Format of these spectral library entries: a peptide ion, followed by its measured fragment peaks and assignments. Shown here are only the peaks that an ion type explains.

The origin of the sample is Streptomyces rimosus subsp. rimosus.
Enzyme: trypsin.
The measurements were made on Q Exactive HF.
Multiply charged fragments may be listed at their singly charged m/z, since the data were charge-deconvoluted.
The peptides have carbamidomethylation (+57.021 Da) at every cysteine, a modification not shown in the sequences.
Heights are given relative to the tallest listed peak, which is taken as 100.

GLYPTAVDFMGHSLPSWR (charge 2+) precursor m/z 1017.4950
171.113[8%] b2
175.119[11%] y1
199.108[6%] int(PT)
252.136[7%] int(PTA-H2O)
270.146[9%] int(PTA)
369.214[6%] int(PTAV)
545.284[36%] y4
603.313[6%] b6
658.371[9%] y5
745.401[17%] y6
882.460[13%] y7
939.483[34%] y8
1070.522[21%] y9
1217.592[30%] y10
1332.618[52%] y11
1431.687[27%] y12
1502.725[21%] y13
1603.773[12%] y14
1682.812[11%] y15-H2O
1700.824[100%] y15
1863.889[11%] y16
Probability: 99%